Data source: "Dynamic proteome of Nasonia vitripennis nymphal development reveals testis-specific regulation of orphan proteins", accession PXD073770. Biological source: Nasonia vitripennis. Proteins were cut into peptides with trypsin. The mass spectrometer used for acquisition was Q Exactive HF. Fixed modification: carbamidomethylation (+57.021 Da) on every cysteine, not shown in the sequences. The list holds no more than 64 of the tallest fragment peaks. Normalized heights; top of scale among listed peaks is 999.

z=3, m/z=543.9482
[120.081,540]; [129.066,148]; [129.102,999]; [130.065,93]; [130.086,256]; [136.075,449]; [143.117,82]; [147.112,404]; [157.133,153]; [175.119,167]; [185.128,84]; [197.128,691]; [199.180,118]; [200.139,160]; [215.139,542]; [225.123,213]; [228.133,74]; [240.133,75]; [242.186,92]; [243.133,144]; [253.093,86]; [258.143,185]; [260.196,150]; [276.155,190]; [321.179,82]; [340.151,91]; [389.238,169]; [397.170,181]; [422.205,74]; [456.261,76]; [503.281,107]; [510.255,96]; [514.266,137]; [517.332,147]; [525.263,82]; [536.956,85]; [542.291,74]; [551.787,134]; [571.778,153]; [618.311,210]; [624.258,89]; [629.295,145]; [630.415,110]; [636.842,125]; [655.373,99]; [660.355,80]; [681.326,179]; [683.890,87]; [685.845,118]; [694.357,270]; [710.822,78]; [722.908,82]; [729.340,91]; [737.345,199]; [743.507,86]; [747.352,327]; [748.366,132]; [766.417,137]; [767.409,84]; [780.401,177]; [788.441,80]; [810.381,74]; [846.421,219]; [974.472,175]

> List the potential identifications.
EIDGLKQVEDNLEK (confidence 99%)

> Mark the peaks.
  129.102 y1-18
  215.139 a2
  147.112 y1
  747.352 y6
  694.357 y12^2
  130.086 y1-17
  846.421 y7
  225.123 b2-18
  618.311 y5
  276.155 y2
  258.143 y2-18
  397.170 b4-18
  974.472 y8
  389.238 y3
  200.139 QV-28 internal
  243.133 b2
  551.787 y9^2
  636.842 y11^2
  685.845 y12-17^2
  503.281 y4
  510.255 b5-18
  130.065 y2-17^2
  242.186 LK internal
  340.151 b3-18
  729.340 y6-18
  228.133 QV internal

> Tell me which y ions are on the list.
y1, y2, y3, y4, y5, y6, y7, y8, y9, y11 and y12.

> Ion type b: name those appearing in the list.
b2.

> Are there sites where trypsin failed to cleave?
1, located after K6.